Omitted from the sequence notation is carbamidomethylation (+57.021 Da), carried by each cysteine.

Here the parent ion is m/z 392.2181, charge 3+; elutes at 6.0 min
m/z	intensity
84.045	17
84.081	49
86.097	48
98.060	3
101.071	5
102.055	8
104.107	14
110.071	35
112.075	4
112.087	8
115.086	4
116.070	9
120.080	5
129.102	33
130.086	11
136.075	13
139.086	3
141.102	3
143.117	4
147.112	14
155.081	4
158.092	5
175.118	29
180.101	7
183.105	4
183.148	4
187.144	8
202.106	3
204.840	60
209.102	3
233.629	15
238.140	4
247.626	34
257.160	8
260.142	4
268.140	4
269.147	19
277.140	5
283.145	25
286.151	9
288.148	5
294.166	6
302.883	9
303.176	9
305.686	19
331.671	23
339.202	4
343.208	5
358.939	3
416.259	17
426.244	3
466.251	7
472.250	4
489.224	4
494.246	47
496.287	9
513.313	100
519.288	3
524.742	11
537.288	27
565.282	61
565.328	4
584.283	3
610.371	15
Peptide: HRAEAPPLQR, 0.99
Modified residues: none | Elemental formula: C50H83N19O14 | Precursor error: -3.6 ppm | Backbone bonds with an ion: 9 of 9 | From protein: Interferon-inducible double-stranded RNA-dependent protein kinase activator A (Prkra, Q9WTX2) | Precursor neutral mass: 1173.632 Da
Matched peaks: 175.118: y1, 303.176: y2, 416.259: y3, 513.313: y4, 257.160: y4²⁺, 610.371: y5, 305.686: y5²⁺, 519.288: y9²⁺, 294.166: b2, 183.105: b3²⁺, 494.246: b4, 247.626: b4²⁺, 565.282: b5, 283.145: b5²⁺, 331.671: b6²⁺, 158.092: y1-NH3, 286.151: y2-NH3, 496.287: y4-NH3, 277.140: b2-NH3, 466.251: a4, 537.288: a5, 339.202: internal PLQ, 84.045: immonium E-H2O, 86.097: immonium L/I, 101.071: immonium Q, 102.055: immonium E, 110.071: immonium H, 112.087: immonium R-NH3

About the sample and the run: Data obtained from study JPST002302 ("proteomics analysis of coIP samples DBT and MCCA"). The sample was prepared from Mus musculus. Conditions of this sample: genotype: wild type; treatment: anti-MCCA antibody pull-down. Proteins were proteolysed with trypsin. How were the spectra acquired? On Q Exactive, using HCD.